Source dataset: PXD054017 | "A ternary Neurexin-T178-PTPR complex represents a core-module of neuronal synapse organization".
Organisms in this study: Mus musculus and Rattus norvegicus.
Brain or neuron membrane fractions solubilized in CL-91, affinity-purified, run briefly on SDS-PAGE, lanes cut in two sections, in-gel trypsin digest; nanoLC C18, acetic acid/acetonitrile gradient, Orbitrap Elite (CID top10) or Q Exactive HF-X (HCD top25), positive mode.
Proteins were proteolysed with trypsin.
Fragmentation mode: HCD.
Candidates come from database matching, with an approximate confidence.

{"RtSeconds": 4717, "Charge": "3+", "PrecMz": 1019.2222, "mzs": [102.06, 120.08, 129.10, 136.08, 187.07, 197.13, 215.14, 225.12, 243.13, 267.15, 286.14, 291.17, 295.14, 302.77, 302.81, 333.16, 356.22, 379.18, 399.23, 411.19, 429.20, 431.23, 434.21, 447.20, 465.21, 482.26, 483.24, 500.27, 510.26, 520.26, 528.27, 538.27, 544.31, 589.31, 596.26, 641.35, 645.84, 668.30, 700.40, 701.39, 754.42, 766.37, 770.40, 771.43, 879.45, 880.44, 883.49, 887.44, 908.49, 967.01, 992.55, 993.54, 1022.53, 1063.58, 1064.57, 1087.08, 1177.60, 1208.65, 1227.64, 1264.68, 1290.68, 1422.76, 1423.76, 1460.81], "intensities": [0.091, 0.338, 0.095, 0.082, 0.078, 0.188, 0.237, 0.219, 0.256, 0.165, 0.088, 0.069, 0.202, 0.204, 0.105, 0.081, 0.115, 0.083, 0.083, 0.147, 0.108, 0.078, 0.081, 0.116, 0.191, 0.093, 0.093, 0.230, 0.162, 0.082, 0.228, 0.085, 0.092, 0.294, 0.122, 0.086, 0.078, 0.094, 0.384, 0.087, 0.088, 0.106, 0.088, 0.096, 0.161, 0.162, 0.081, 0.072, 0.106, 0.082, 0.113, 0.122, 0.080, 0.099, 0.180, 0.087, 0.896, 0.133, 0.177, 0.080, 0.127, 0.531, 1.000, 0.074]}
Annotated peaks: 291.17 y3, 700.40 y7, 771.43 y8, 908.49 y9, 1177.60 y12, 589.31 y12++, 1290.68 y13, 645.84 y13++, 1460.81 y15, 1087.08 y21++, 1264.68 y24++, 243.13 b2, 429.20 b4, 528.27 b5, 641.35 b6, 754.42 b7, 883.49 b8, 129.10 y1-H2O, 225.12 b2-H2O, 411.19 b4-H2O, 510.26 b5-H2O, 102.06 a1, 215.14 a2, 500.27 a5, 286.14 int(EGV), 356.22 int(ILE), 399.23 int(LEGV)
Rank 1: ELEGVILELQEQLTGLIPGDHAPLAQGSK
Confidence: strong
Mods: none
Intensity explained: 44%
Observed mass: 3054.645 Da
Looks chimeric with: FFTSMPVYAIIVANFC(+57.02)R (2+, m/z 1018.52): 295.14 b2, 596.26 y4, 766.37 y6, 879.45 y7, 1063.58 y9, 1422.76 y12